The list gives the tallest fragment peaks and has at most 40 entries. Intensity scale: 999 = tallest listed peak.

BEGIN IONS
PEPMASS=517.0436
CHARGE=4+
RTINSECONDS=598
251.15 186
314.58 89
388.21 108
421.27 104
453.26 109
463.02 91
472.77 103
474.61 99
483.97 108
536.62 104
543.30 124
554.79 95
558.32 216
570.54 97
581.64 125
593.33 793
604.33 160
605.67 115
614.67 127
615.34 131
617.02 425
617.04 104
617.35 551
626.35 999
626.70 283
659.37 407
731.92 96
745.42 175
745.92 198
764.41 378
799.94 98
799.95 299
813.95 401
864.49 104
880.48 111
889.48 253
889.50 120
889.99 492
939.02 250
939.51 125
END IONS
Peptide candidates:
1) LHHAVIPHGKGGRSSVSGVVA: 90%
Matched intensity: 52%; Bonds covered: 7 of 20; Taxon: Mus musculus; Order taken from the database: L1-H2, A4-V5, I6-H8, G9-G18
Interpreted peaks: 605.67 [y19^3], 251.15 [b2], 388.21 [b3], 558.32 [b5], 453.26 [b8^2], 889.48 [b18^2], 593.33 [b18^3], 939.02 [b19^2], 626.35 [b19^3], 659.37 [b20^3], 543.30 [y12-H2O^2], 745.42 [y16-H2O^2], 745.92 [y16-NH3^2], 472.77 [b9-H2O^2], 880.48 [b18-H2O^2], 889.99 [b18^2 13C]

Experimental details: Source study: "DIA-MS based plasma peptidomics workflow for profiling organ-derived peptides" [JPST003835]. organism=Mus musculus. Sample details: material: liver; extract: endogenous peptide extract. No protease was used to prepare these peptides. Measurements were performed with timsTOF HT as the instrument.